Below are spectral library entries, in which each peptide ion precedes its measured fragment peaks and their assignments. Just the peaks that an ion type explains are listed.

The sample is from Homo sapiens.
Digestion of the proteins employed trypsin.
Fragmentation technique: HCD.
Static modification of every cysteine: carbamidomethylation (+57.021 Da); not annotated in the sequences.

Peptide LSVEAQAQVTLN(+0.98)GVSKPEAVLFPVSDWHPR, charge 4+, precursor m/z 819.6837
    [120.081, 34] = imm(F)
    [169.133, 18] = internal PV-CO
    [173.128, 9] = a2
    [175.119, 9] = y1
    [183.113, 8] = b2-H2O
    [187.107, 6] = internal SV
    [197.129, 7] = internal PV
    [200.103, 24] = internal AQ
    [201.123, 18] = b2
    [216.134, 12] = internal SK
    [229.118, 11] = internal VE
    [272.171, 19] = y2
    [282.181, 15] = b3-H2O
    [298.139, 15] = internal PEA
    [300.155, 6] = internal VEA
    [311.135, 10] = internal EAQ-H2O
    [316.151, 6] = internal SVE
    [329.145, 8] = internal EAQ
    [387.187, 6] = internal SVEA
    [397.208, 11] = internal PEAV
    [399.197, 6] = internal AQAQ
    [411.223, 6] = b4-H2O
    [497.248, 34] = y8++
    [570.782, 12] = y9++
    [595.309, 30] = y4
    [600.336, 6] = a6
    [628.330, 7] = b6
    [699.368, 8] = b7
    [710.338, 9] = y5
    [797.368, 39] = y6
    [827.426, 8] = b8
    [896.434, 12] = y7
    [993.488, 100] = y8
    [1012.035, 9] = b20++
    [1068.544, 6] = y19++
    [1125.085, 7] = y20++
    [1140.557, 23] = y9
    [1225.142, 7] = y22++
    [1253.650, 12] = y10
    [1352.706, 9] = y11
    [1649.841, 25] = y14
How sure: very high, 99%

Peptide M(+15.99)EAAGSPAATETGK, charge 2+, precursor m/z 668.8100
    [129.103, 4] = y1-H2O
    [185.094, 9] = internal SP
    [204.136, 5] = y2
    [213.088, 9] = b2-CH4SO
    [249.092, 33] = a2
    [259.077, 20] = b2-H2O
    [277.088, 75] = b2
    [284.127, 20] = b3-CH4SO
    [305.184, 15] = y3
    [330.116, 3] = b3-H2O
    [348.125, 94] = b3
    [355.163, 10] = b4-CH4SO
    [387.704, 4] = y8++
    [419.164, 19] = b4
    [434.228, 10] = y4
    [535.279, 21] = y5
    [563.217, 5] = b6
    [596.274, 3] = b7-CH4SO
    [606.314, 15] = y6
    [636.813, 14] = precursor-CH4SO++
    [659.806, 9] = precursor-H2O++
    [677.354, 4] = y7
    [774.404, 100] = y8
    [861.444, 25] = y9
    [918.460, 87] = y10
    [971.489, 4] = y11-H2O
    [989.498, 76] = y11
    [1042.529, 5] = y12-H2O
    [1060.537, 61] = y12
    [1189.578, 9] = y13
How sure: very high, 99%

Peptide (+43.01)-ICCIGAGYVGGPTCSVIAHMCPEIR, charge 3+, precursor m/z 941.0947
    [274.121, 7] = internal CI
    [317.127, 22] = b2
    [321.068, 21] = internal CC
    [331.142, 8] = internal CIG
    [434.151, 17] = internal CCI
    [477.157, 20] = b3
    [491.172, 16] = internal CCIG
    [514.297, 21] = y4
    [590.241, 15] = b4
    [647.262, 31] = b5
    [674.326, 20] = y5
    [718.295, 13] = b6
    [775.320, 12] = b7
    [805.366, 19] = y6
    [835.891, 17] = y14++
    [864.402, 32] = y15++
    [892.913, 93] = y16++
    [935.414, 4] = precursor-NH3+++
    [1013.461, 38] = y8
    [1023.981, 28] = y18++
    [1052.490, 69] = y19++
    [1088.010, 21] = y20++
    [1116.518, 100] = y21++
    [1126.545, 20] = y9
    [1173.059, 16] = y22++
    [1225.614, 6] = y10
    [1253.082, 9] = y23++
    [1312.652, 9] = y11
    [1670.784, 6] = y14
    [1784.820, 12] = y16
How sure: very high, 99%

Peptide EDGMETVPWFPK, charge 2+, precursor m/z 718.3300
    [120.081, 4] = imm(F)
    [129.103, 9] = y1-H2O
    [130.087, 5] = y1-NH3
    [147.113, 12] = y1
    [226.156, 15] = y2-H2O
    [227.067, 9] = b2-H2O
    [244.166, 88] = y2
    [256.145, 6] = internal PW-CO
    [284.089, 30] = b3-H2O
    [284.139, 35] = internal PW
    [391.235, 34] = y3
    [431.209, 35] = internal PWF
    [530.277, 3] = internal VPWF
    [577.315, 4] = y4
    [674.368, 100] = y5
    [773.437, 14] = y6
    [874.486, 17] = y7
    [985.516, 4] = y8-H2O
    [986.506, 6] = y8-NH3
    [1003.526, 13] = y8
    [1004.532, 14] = y8 isotope
How sure: very high, 99%

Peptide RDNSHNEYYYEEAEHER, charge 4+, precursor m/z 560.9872
    [110.072, 46] = imm(H)
    [136.076, 100] = imm(Y)
    [175.119, 44] = y1
    [221.117, 10] = y3++
    [226.083, 6] = internal NE-H2O
    [239.115, 12] = internal EH-CO
    [244.093, 9] = internal NE
    [249.100, 8] = internal EH-H2O
    [265.118, 11] = internal EY-CO
    [267.109, 8] = internal EH
    [272.136, 12] = b2
    [293.114, 17] = internal EY
    [299.140, 29] = internal YY-CO
    [304.162, 24] = y2
    [305.639, 14] = b5++
    [321.154, 6] = y5++
    [327.134, 10] = internal YY
    [362.660, 27] = b6++
    [376.670, 8] = y6-H2O++
    [386.180, 9] = b3
    [389.149, 6] = internal NEY-H2O
    [407.157, 13] = internal NEY
    [427.182, 48] = b7++
    [441.223, 47] = y3
    [445.217, 12] = a4
    [455.200, 10] = b4-H2O
    [473.212, 27] = b4
    [500.201, 9] = b8-NH3++
    [508.714, 41] = b8++
    [552.259, 10] = y4-H2O
    [570.266, 31] = y4
    [590.246, 23] = b9++
    [610.270, 29] = b5
    [641.301, 45] = y5
    [752.335, 13] = y6-H2O
    [770.345, 33] = y6
    [853.351, 8] = b7
    [899.385, 17] = y7
    [1016.418, 6] = b8
    [1062.459, 10] = y8
    [1179.485, 6] = b9
How sure: very high, 99%